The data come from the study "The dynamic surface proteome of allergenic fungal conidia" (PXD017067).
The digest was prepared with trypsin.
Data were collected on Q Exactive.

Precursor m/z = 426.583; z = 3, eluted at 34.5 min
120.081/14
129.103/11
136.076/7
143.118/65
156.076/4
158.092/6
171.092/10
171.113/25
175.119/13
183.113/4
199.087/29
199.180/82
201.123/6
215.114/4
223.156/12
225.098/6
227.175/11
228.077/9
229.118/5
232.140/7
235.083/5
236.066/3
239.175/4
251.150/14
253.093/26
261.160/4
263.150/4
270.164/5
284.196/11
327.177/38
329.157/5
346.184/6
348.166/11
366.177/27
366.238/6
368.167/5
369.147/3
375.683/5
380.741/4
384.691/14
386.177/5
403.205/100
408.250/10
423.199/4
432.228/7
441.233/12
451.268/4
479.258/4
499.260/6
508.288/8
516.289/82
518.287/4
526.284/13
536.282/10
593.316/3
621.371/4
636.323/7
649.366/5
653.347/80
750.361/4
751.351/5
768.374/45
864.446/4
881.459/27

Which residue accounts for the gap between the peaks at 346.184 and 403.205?
The residue mass of glycine (G) is 57.021, which matches the gap of 57.021.

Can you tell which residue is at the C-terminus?
The residue is arginine (R).

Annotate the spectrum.
y_1 (175.119), y_2 (232.140), y_3 (346.184), y_4 (403.205), y_5 (516.289), y_6 (653.347), y_6²⁺ (327.177), y_7 (768.374), y_7²⁺ (384.691), y_8 (881.459), y_8²⁺ (441.233), y_10²⁺ (526.284), b_2 (227.175), b_3 (284.196), y_1-NH3 (158.092), y_2-NH3 (215.114), y_3-NH3 (329.157), y_4-NH3 (386.177), y_5-NH3 (499.260), y_6-NH3 (636.323), y_7-H2O (750.361), y_7-NH3 (751.351), y_7-H2O²⁺ (375.683), y_8-H2O²⁺ (432.228), a_2 (199.180), internal IG-CO (143.118), internal IG (171.113), internal LD-CO (201.123), internal HL-CO (223.156), internal DH-CO (225.098), internal LD (229.118), internal HL (251.150), internal DH (253.093), internal LDH (366.177), internal DHLG (423.199), internal ILDH (479.258)

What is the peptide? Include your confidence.
#1 IIGILDHLGNGR (firm)

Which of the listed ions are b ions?
b2 and b3.

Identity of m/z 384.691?
m/z 384.691 corresponds to y_7²⁺, i.e. the last 7 residues (DHLGNGR), charge 2+.

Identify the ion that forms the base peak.
m/z 403.205 represents y_4, namely the last 4 residues (GNGR), charge 1+.